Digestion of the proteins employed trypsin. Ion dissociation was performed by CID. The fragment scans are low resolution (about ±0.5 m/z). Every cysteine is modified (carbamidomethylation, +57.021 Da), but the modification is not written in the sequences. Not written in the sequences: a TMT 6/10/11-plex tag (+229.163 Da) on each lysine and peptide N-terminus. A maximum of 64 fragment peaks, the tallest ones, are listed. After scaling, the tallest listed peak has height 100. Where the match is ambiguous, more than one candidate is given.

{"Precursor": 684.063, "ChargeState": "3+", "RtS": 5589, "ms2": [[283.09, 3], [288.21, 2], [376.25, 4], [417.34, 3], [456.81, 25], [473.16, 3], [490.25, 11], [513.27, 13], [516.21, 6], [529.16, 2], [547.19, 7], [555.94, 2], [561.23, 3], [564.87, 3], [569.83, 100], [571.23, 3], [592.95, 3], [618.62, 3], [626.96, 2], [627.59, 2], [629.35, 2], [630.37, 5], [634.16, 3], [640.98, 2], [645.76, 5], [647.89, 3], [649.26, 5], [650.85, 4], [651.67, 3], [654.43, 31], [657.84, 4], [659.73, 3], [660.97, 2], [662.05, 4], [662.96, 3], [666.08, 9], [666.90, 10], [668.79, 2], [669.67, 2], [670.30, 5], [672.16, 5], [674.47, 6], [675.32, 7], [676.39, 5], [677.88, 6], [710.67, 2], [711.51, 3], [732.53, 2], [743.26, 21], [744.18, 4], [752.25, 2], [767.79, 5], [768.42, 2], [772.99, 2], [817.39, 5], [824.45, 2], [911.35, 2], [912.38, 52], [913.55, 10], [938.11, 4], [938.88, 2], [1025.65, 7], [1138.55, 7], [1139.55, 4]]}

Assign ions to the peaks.
y2 288.21, y3 417.34, y4 516.21, y5 629.35, y8 912.38, y8^2+ 456.81, y12^2+ 654.43, b4 630.37, b5 743.26, b7 911.35, b9 1138.55, b9^2+ 569.83, a3 473.16, y9^2+ or b8^2+ 513.27, b5 iso1 744.18, y8 iso1 913.55

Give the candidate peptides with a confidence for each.
GLTEIPANLPEGIVEIR
P(correct): 99%

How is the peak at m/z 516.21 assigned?
m/z 516.21 = y4; the last 4 residues (VEIR), charge 1+.

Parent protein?
Slit homolog 3 protein (Slit3, Q9WVB4), residues 297 to 313.

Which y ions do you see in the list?
y2, y3, y4, y5, y8 and y12.

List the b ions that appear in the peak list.
b4, b5, b7 and b9.